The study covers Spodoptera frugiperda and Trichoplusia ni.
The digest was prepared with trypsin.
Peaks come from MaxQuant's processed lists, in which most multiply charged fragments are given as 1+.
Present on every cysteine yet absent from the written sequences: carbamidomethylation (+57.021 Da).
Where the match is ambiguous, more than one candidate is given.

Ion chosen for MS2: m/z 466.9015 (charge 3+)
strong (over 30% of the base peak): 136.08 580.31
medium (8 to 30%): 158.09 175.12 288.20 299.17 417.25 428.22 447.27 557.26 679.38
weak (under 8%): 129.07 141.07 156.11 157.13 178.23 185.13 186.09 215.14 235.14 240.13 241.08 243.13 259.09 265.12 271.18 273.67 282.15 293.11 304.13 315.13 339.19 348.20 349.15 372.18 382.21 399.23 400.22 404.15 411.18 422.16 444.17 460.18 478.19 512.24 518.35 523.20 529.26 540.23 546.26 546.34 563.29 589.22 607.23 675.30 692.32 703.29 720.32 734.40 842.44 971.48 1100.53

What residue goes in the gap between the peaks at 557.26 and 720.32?
The observed gap, 163.06, agrees with the residue mass of tyrosine (Y), 163.06.

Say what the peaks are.
- 136.08: Imm-Y
- 157.13: internal AL-CO
- 158.09: a2
- 175.12: y1
- 185.13: internal AL
- 186.09: b2
- 215.14: internal LE-CO
- 241.08: internal EE-H2O
- 243.13: internal LE
- 259.09: internal EE
- 265.12: internal EY-CO
- 271.18: a3
- 282.15: b3-NH3
- 288.20: y2
- 293.11: internal EY
- 299.17: b3
- 372.18: internal LEE
- 399.23: y3-H2O
- 400.22: y3-NH3
- 404.15: internal EEY-H2O
- 411.18: b4-NH3
- 417.25: y3
- 422.16: internal EEY
- 428.22: b4
- 529.26: a5
- 540.23: b5-NH3
- 557.26: b5
- 563.29: y4-NH3
- 580.31: y4
- 679.38: y5
- 692.32: a6
- 703.29: b6-NH3
- 720.32: b6
- 842.44: y6
- 971.48: y7
- 1100.53: y8

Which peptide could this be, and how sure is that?
#1 NALEEYVYELR [0.99]

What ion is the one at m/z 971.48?
m/z 971.48 is identified as y7, representing the last 7 residues (EYVYELR), charge 1+.

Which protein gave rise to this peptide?
97 kDa heat shock protein isoform X1 (LOC118263319, A0A9R0E939, Spodoptera frugiperda), residues 633 to 643; number of other genes with the same peptide: 3.